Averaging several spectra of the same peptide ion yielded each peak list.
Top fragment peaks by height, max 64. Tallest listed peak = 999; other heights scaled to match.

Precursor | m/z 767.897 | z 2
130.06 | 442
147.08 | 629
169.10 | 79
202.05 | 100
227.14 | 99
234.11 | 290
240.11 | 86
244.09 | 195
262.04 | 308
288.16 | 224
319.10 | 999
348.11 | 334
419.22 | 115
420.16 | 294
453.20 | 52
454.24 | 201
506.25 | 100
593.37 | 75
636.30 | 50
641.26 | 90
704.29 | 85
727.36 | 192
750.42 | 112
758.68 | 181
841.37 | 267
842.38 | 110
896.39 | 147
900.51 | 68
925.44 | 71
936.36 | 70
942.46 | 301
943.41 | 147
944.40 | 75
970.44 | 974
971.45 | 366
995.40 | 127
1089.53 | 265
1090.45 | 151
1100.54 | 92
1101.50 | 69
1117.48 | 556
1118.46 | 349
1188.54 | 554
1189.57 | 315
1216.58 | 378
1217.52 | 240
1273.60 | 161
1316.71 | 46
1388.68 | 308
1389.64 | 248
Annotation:
  147.08 y(1)
  262.04 y(2)
  319.10 y(3)
  454.24 b(4)
  727.36 b(7)
  841.37 b(8)
  970.44 b(9)
  1117.48 b(10)
  1216.58 b(11)
  1273.60 b(12)
  1388.68 b(13)
  130.06 y(1)-17
  244.09 y(2)-18
  1100.54 b(10)-17
  1089.53 a(10)
  758.68 p-18^2
  842.38 b(8) isotope
  971.45 b(9) isotope
  1101.50 b(10)-17 isotope
  1118.46 b(10) isotope
  1217.52 b(11) isotope
  1389.64 b(13) isotope
Putative peptide: RALLGESNEFVGDK, probability 99%
PTMs: none | Calculated mass: 1533.7787 Da | Bonds covered: 8 of 13 | Organism: Zea mays

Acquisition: Sample from Zea mays. The fragments were produced by HCD. Fragment m/z values are accurate only to about 0.5.